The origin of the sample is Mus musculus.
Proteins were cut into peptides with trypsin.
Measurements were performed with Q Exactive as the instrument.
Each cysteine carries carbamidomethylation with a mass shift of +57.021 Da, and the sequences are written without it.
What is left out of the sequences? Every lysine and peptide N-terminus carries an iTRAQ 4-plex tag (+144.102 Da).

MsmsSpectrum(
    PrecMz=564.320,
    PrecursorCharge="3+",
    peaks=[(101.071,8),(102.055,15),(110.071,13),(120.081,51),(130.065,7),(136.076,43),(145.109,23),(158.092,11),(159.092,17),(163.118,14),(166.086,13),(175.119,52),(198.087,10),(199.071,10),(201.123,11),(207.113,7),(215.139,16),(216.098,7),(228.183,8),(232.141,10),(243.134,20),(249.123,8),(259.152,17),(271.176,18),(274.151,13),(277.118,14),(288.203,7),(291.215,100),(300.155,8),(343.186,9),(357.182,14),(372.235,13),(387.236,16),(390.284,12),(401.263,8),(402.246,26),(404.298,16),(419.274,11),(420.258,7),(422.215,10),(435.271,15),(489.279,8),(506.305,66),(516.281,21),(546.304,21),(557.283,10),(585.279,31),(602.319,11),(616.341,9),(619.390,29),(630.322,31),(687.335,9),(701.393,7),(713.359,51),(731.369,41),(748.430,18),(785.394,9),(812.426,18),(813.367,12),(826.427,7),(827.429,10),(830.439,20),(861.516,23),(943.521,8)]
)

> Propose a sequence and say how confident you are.
ELENTVLELSQK
Estimated probability: 0.99

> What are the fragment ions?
[(291.22, "y1"), (506.31, "y3"), (713.36, "b5-H2O"), (731.37, "b5"), (630.32, "b4"), (619.39, "y4"), (402.25, "y2-NH3"), (861.52, "y6"), (145.11, "tag ion"), (516.28, "b3"), (830.44, "b6"), (243.13, "internal LE"), (812.43, "b6-H2O"), (748.43, "y5"), (215.14, "internal LE-CO"), (387.24, "b2"), (102.06, "immonium E"), (274.15, "b1"), (201.12, "internal TV"), (419.27, "y2"), (198.09, "internal NT-H2O"), (489.28, "y3-NH3"), (943.52, "b7"), (101.07, "immonium Q"), (401.26, "y2-H2O"), (216.10, "internal NT")]

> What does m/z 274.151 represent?
Assignment for m/z 274.151: b1, i.e. the first residue (E), charge 1+.

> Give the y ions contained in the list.
y1, y2, y3, y4, y5 and y6.

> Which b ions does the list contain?
b1, b2, b3, b4, b5, b6 and b7.

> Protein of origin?
Golgin subfamily A member 4 (Golga4, Q91VW5), residues 999 to 1010.